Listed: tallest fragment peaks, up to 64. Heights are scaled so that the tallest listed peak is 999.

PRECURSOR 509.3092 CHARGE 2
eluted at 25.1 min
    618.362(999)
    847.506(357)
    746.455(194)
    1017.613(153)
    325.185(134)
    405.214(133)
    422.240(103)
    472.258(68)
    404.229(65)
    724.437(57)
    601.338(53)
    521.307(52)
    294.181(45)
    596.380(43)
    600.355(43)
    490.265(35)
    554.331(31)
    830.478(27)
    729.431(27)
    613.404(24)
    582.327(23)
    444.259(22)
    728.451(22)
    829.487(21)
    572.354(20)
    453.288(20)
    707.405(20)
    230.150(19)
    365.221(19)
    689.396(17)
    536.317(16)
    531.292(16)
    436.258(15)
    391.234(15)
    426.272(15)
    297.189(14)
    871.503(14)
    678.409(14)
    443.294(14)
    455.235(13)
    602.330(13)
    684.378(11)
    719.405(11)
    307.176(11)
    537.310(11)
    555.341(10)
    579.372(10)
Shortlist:
- GITKPVQFK	99%
Modified residues: none
Monoisotopic mass: 1016.6019 Da
Cleavages seen: 7 of 8
Protein match: YceI family protein (D1632_15250, A0A3M7L848)
Position in protein: 158-166
Taxon: Chryseobacterium nematophagum
Observed mass: 1016.604 Da
Residues the ladder does not order: G1-I2
Identified fragments:
230.150,int(TK)
294.181,y2
325.185,int(PVQ)
365.221,y6-NH3 2+
404.229,y3-H2O
405.214,y3-NH3
422.240,y3
426.272,int(TKPV)
436.258,b8 2+
472.258,int(PVQF)
521.307,y4
596.380,b6
601.338,y5-NH3
618.362,y5
707.405,b7-NH3
724.437,b7
729.431,y6-NH3
746.455,y6
829.487,y7-H2O
830.478,y7-NH3
847.506,y7
871.503,b8
1017.613,p

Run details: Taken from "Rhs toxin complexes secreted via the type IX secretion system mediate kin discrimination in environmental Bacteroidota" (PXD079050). Derived from Chryseobacterium nematophagum. Experimental condition: material: culture supernatant (secreted proteins); time: overnight culture; extract: TCA precipitation. Digestion of the proteins employed trypsin. Instrument of acquisition: timsTOF HT.